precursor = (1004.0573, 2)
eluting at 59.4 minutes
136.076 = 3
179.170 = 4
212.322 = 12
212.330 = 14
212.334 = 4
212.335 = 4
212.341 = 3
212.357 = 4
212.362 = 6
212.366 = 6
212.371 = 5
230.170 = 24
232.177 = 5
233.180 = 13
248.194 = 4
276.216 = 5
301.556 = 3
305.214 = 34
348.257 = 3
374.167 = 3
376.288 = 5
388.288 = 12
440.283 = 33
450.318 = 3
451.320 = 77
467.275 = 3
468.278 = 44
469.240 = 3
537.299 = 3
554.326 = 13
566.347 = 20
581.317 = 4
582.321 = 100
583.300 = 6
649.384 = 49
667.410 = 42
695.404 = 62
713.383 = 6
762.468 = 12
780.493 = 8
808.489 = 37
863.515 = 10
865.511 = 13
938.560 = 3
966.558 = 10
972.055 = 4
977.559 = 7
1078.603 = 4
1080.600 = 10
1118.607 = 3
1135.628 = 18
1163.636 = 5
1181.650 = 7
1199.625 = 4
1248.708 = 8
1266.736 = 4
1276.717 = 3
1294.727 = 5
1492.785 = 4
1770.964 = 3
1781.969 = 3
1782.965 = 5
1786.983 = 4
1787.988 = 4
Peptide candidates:
* [TMTpro]-YNILGTNTIM[Oxidation]DK[TMTpro] | 0.99
Elemental formula: C76[13C]14H149N17[15N]4O27S | Calculated mass: 2006.1004 Da | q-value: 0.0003 | From protein: Heterogeneous nuclear ribonucleoprotein U (Hnrnpu, Q6IMY8) | Measured neutral mass: 2006.100 Da | Order taken from the database: none
Identified fragments:
451.32,y1
566.35,y2
713.38,y3
1199.63,y8
468.28,b1
582.32,b2
695.40,b3
808.49,b4
865.51,b5
966.56,b6
1080.60,b7
1181.65,b8
1294.73,b9
649.38,y3-CH4SO
762.47,y4-CH4SO
863.52,y5-CH4SO
977.56,y6-CH4SO
1078.60,y7-CH4SO
1135.63,y8-CH4SO
1248.71,y9-CH4SO
1163.64,b8-H2O
1276.72,b9-H2O
440.28,a1
554.33,a2
667.41,a3
780.49,a4
938.56,a6
1266.74,a9
972.06,p-CH4SO++
374.17,internal GTNT
136.08,imm. Y
305.21,cleaved tag

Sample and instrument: The analysed material came from Rattus norvegicus. The sample: material: whole brain. The enzyme used for digestion was trypsin. Spectra were recorded on Orbitrap Fusion using HCD fragmentation.